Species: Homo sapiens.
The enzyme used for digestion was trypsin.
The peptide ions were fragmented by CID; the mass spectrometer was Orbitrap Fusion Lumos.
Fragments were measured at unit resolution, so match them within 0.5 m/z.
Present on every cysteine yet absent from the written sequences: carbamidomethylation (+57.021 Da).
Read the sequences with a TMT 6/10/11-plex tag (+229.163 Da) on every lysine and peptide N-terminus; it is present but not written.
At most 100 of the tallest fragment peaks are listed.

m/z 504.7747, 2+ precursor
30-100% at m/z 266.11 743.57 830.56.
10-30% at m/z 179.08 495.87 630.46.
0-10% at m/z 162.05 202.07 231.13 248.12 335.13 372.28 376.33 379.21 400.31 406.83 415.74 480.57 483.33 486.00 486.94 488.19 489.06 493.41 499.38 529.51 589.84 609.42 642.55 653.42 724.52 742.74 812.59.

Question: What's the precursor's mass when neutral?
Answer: 1007.535 Da, which is the difference m/z − 1.00728 multiplied by 2.

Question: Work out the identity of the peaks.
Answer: 179.08 is y1 | 248.12 is y2-H2O | 266.11 is y2 | 372.28 is a2 | 379.21 is y3 | 495.87 is precursor-H2O++ | 499.38 is b3 | 630.46 is b4 | 743.57 is b5 | 830.56 is b6

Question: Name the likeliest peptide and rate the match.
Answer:
1. AVVMISC (near certain)

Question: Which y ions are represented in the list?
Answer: y1, y2 and y3.

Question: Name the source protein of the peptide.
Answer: Cation-dependent mannose-6-phosphate receptor (M6PR, P20645), residues 139 to 145.

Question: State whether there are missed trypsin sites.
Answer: Missed cleavages: none.

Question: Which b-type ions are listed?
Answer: b3, b4, b5 and b6.